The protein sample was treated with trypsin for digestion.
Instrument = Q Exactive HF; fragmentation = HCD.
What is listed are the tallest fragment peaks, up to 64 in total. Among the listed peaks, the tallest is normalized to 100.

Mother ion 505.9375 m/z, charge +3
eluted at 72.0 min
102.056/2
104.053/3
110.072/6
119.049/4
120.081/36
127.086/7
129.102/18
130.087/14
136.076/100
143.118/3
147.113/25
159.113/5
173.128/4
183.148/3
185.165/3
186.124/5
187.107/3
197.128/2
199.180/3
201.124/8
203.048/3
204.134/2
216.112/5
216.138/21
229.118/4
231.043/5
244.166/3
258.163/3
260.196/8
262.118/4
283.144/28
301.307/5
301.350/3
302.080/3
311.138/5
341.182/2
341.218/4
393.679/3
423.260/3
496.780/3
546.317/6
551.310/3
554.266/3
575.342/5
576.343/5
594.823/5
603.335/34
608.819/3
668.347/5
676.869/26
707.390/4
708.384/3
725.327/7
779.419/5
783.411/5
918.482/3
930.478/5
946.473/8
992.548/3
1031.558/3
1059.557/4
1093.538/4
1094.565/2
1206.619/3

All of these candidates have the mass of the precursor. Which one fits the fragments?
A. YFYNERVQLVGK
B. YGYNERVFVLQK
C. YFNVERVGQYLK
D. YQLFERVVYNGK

C; YFNVERVGQYLK.

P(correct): 99%
Ion assignments:
y1 147.113
y2 260.196
y3 423.260
y8 992.548
y8++ 496.780
y9++ 546.317
y10++ 603.335
y11++ 676.869
b2 311.138
b9 1093.538
y1-H2O 129.102
y1-NH3 130.087
y10-NH3++ 594.823
a2 283.144
internal-VE-CO 201.124
internal-VE 229.118
internal-FN 262.118
imm E 102.056
imm F 120.081
imm Y 136.076